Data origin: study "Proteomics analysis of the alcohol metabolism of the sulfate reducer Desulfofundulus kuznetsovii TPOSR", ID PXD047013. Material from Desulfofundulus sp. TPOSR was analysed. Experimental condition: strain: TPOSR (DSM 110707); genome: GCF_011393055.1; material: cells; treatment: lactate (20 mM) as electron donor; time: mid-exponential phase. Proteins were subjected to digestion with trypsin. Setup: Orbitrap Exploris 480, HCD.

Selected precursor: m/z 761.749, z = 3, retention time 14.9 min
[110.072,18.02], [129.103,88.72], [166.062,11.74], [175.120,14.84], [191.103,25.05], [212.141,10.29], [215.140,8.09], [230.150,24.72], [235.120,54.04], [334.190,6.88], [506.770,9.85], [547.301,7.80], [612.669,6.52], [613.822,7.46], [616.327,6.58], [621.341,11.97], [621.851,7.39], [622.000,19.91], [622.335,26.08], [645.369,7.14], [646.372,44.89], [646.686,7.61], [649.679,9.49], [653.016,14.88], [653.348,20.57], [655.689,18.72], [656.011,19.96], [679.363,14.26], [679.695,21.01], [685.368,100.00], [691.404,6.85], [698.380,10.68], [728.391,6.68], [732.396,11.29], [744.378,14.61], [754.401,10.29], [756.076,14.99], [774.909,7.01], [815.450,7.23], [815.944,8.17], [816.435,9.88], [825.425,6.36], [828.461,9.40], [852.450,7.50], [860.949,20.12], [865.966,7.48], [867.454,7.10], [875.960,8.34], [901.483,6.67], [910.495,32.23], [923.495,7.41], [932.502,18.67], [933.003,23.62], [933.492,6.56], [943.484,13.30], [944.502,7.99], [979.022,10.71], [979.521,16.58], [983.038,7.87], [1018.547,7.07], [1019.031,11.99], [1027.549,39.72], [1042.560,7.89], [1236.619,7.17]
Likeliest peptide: TKPHVNVGTIGHVDHGKTTLTA
Confidence: 0.99
Next best: none
PTMs: none
Bonds covered: 12 of 21
Measured neutral mass: 2282.225 Da
Peptide ends: one end was not made by the enzyme
Annotation:
[110.072,18.02] [imm(H)], [129.103,88.72] [?], [166.062,11.74] [?], [175.120,14.84] [?], [191.103,25.05] [y2], [212.141,10.29] [b2-H2O], [215.140,8.09] [?], [230.150,24.72] [b2], [235.120,54.04] [?], [334.190,6.88] [internal-PHV], [506.770,9.85] [?], [547.301,7.80] [internal-PHVNV], [612.669,6.52] [?], [613.822,7.46] [?], [616.327,6.58] [?], [621.341,11.97] [b12^2+], [621.851,7.39] [?], [622.000,19.91] [?], [622.335,26.08] [?], [645.369,7.14] [?], [646.372,44.89] [?], [646.686,7.61] [?], [649.679,9.49] [?], [653.016,14.88] [y19^3+], [653.348,20.57] [y19^3+ isotope], [655.689,18.72] [?], [656.011,19.96] [?], [679.363,14.26] [?], [679.695,21.01] [?], [685.368,100.00] [y20^3+], [691.404,6.85] [y7], [698.380,10.68] [?], [728.391,6.68] [b14^2+], [732.396,11.29] [?], [744.378,14.61] [?], [754.401,10.29] [y15^2+], [756.076,14.99] [parent-NH3^3+], [774.909,7.01] [?], [815.450,7.23] [b8-H2O], [815.944,8.17] [?], [816.435,9.88] [b8-NH3], [825.425,6.36] [b16^2+], [828.461,9.40] [y8], [852.450,7.50] [y17-NH3^2+], [860.949,20.12] [y17^2+], [865.966,7.48] [?], [867.454,7.10] [?], [875.960,8.34] [?], [901.483,6.67] [y18-H2O^2+], [910.495,32.23] [y18^2+], [923.495,7.41] [?], [932.502,18.67] [?], [933.003,23.62] [?], [933.492,6.56] [?], [943.484,13.30] [y9], [944.502,7.99] [?], [979.022,10.71] [y19^2+], [979.521,16.58] [y19^2+ isotope], [983.038,7.87] [?], [1018.547,7.07] [y20-H2O^2+], [1019.031,11.99] [y20-NH3^2+], [1027.549,39.72] [y20^2+], [1042.560,7.89] [y10], [1236.619,7.17] [y12]